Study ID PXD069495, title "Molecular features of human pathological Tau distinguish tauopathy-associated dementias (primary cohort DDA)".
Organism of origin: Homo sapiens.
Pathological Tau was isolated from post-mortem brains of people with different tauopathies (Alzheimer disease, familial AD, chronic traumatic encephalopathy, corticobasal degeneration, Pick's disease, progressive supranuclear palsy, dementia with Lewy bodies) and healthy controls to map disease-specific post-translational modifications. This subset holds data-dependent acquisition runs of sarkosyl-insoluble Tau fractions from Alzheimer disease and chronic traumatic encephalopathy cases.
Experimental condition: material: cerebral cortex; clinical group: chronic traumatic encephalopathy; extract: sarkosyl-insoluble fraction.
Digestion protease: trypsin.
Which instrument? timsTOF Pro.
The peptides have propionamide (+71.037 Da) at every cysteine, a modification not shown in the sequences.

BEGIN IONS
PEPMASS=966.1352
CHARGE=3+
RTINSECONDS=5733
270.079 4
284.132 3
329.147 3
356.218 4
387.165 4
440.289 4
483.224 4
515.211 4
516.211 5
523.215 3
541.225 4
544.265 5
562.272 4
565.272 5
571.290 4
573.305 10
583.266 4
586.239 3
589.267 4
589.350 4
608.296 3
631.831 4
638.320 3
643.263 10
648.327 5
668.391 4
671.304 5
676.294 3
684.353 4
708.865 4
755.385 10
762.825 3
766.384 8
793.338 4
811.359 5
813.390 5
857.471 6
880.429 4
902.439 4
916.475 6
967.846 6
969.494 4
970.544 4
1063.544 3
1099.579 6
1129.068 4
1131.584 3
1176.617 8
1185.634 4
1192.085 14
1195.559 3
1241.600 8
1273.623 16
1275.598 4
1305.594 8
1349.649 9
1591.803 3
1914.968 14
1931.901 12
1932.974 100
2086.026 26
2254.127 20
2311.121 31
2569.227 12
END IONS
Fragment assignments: 2311.121 -> y22, 2086.026 -> y19, 2254.127 -> y21, 1273.623 -> y10, 643.263 -> b7, 1305.594 -> b14-18, 1099.579 -> y9, 857.471 -> y7, 811.359 -> b9, 544.265 -> y4, 1275.598 -> y25-18(2+), 970.544 -> y8, 515.211 -> b5, 793.338 -> b9-18, 586.239 -> b6, 329.147 -> b3
Interpretation: AQEADAGPAPWAASSAAACELVLTTMHR
P(correct): 90%
Mods: only the fixed ones; Molecular formula: C123H194N36O41S2; Calculated mass: 2895.3644 Da; Mass error: +6.7 ppm; Intensity explained: 31%; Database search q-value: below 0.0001; Observed mass: 2895.384 Da